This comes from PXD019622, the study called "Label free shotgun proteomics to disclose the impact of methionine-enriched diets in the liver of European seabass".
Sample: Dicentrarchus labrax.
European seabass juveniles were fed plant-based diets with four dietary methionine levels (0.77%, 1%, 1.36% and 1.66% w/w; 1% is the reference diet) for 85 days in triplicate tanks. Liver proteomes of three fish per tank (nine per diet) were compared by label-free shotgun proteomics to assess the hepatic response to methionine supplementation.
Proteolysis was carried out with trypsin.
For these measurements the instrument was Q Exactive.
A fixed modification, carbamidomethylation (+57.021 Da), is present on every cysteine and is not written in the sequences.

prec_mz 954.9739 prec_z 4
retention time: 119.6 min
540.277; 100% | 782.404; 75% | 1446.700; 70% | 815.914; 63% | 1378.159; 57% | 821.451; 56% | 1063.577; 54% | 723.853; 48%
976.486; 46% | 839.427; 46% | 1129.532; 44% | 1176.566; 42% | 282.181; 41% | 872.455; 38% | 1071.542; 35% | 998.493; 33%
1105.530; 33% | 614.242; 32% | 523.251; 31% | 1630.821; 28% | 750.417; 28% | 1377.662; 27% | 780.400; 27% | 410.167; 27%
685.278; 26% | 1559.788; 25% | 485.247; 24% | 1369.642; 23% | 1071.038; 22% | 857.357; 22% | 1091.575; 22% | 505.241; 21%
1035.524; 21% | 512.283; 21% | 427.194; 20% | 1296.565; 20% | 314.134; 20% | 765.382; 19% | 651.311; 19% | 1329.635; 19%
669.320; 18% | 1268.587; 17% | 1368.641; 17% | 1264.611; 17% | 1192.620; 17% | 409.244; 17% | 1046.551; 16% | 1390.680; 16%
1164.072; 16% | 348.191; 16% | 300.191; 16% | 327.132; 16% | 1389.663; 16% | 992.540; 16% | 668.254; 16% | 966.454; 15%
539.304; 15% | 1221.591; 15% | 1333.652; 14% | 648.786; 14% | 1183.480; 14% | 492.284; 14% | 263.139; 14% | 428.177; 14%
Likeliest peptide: LEPGSANLPLAPESNGEAYYLAIGGGVAEHNWNHIR
Posterior probability: 99%
Mass error: +0.2 ppm; Matched intensity: 65%; Cleavages seen: 17 of 35; Source protein: Sarcosine dehydrogenase, mitochondrial (sardh, A0A8C4NZ72); Residues whose order the peaks leave open: L1-N7, P9-L10, P12-E13, S14-N15, G16-E17, G24-V27, N31-W32, N33-R36
Annotation: {"int. PLA": 282.181, "int. PES": 314.134, "int. YY": 327.132, "int. YLA": 348.191, "int. PGSAN": 427.194, "int. PESN": 428.177, "y4": 539.304, "int. PGSANL": 540.277, "int. PESNGE": 614.242, "b7-H2O": 651.311, "b7": 669.320, "y13 2+": 723.853, "b8-NH3": 765.382, "y14 2+": 780.400, "b8": 782.404, "y15 2+": 815.914, "y6": 839.427, "y16 2+": 872.455, "y7": 976.486, "b10": 992.540, "y18 2+": 1035.524, "b11-NH3": 1046.551, "b11": 1063.577, "y19 2+": 1071.038, "y19 2+ isotope": 1071.542, "y8": 1105.530, "y21 2+": 1164.072, "y9": 1176.566, "y23 2+": 1264.611, "y25-H2O 2+": 1368.641, "y25 2+": 1377.662, "y25 2+ isotope": 1378.159, "y13": 1446.700, "y14": 1559.788, "y15": 1630.821}
Probably co-isolated: LVSLSEQNLVDCSRPEGNEGCNGGLMDQAFQYVK, 4+, precursor 954.44. Ions: b3 300.191, y3 409.244, y8 998.493, y9 1129.532